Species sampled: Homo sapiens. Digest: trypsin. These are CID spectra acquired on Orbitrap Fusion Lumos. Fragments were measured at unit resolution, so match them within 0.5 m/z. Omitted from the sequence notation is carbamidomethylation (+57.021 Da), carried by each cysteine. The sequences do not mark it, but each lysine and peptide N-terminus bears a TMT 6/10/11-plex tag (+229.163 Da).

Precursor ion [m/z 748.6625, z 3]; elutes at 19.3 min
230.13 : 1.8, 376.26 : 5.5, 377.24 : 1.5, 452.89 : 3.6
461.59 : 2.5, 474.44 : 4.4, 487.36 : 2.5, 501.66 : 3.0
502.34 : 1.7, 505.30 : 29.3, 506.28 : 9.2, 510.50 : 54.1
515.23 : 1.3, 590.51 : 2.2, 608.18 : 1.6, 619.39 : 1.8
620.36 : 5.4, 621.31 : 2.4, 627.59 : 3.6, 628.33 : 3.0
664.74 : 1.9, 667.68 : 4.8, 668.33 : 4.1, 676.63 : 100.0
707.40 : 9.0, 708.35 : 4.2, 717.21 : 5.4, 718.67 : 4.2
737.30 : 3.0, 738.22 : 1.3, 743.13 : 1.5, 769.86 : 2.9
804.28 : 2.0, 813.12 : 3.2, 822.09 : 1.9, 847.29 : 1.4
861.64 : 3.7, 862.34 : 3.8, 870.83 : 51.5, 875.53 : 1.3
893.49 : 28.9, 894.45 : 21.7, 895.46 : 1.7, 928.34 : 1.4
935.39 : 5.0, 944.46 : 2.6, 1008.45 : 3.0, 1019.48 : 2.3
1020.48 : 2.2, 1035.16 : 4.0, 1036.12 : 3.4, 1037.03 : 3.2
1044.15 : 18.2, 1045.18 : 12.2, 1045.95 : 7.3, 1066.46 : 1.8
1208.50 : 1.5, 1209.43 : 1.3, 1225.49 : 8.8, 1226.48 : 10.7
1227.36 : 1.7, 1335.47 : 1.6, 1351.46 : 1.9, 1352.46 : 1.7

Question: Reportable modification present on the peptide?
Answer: No, nothing to report.

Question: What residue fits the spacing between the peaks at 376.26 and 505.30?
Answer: Gap: 129.04 | Match: glutamate (E) | Residue mass: 129.04

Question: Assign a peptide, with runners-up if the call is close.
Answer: CDRENDCGDWSDEK, 0.99

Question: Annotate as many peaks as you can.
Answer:
- y_1+, 376.26
- y_1+ 13C, 377.24
- b_5++, 452.89
- y_2+, 505.30
- y_2+ 13C, 506.28
- b_6++, 510.50
- b_7++, 590.51
- y_3+, 620.36
- y_3+ 13C, 621.31
- b_9++, 676.63
- y_4+, 707.40
- y_4+ 13C, 708.35
- b_11++, 813.12
- b_12++ or y_12++, 870.83
- y_5+, 893.49
- y_6+, 1008.45
- b_6+, 1019.48
- y_8+, 1225.49

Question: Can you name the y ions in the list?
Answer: y1, y2, y3, y4, y5, y6 and y8.

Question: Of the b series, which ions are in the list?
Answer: b5, b6, b7, b9 and b11.

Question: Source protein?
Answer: Sortilin-related receptor (SORL1, Q92673), residues 1388 to 1401.

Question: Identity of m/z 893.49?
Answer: The peak at m/z 893.49 belongs to y_5+, i.e. the last 5 residues (WSDEK), charge 1+.